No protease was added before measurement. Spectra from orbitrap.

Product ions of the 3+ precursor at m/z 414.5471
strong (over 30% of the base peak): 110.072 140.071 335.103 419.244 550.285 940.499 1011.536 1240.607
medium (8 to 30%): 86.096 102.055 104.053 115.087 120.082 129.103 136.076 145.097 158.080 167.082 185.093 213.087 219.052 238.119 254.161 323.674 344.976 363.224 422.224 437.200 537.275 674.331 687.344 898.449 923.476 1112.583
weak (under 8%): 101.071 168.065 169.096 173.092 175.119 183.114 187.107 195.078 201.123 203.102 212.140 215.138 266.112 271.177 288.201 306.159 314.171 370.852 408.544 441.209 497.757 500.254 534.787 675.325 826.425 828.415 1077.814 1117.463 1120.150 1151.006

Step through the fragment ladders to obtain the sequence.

Neutral mass 1240.619 Da (precursor m/z 414.5471, 3+).

y-ion series, C-terminus onward, starting at 19.018 (water plus a proton):
y2 288.201: +269.183 = possibly L/I + R (order not shown)
y3 419.244: +131.043 = M
y4 550.285: +131.041 = M
y5 687.344: +137.059 = H
y7 940.499: +253.155 = possibly P + R (order not shown)
y8 1011.536: +71.037 = A
y9 1112.583: +101.047 = T
Whole peptide (MH+) minus the last y ion: 129.04 = E

That gives ETA[253.155]HMM[269.183]; these steps do not settle the rest.

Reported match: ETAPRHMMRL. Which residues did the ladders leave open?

- PR: calculated 253.154, observed 253.155
- RL: calculated 269.185, observed 269.183
Peptide mass: 1240.617 Da (calculated).

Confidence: 99%
Fragment assignments: imm. L/I at 86.096, a1 at 102.055, imm. M at 104.053, imm. H at 110.072, internal-TA-CO at 145.097, internal-AP at 169.096, internal-TA at 173.092, a2 at 203.102, b2-H2O at 213.087, internal-PR at 254.161, y2-NH3 at 271.177, y2 at 288.201, y7 3+ at 314.171, precursor-H2O 3+ at 408.544, y3 at 419.244, y6 2+ at 422.224, y8-NH3 2+ at 497.757, b5-H2O at 537.275, y4 at 550.285, b6-H2O at 674.331, b6-NH3 at 675.325, y5 at 687.344, y6-NH3 at 826.425, y7-NH3 at 923.476, y7 at 940.499, y8 at 1011.536, y9 at 1112.583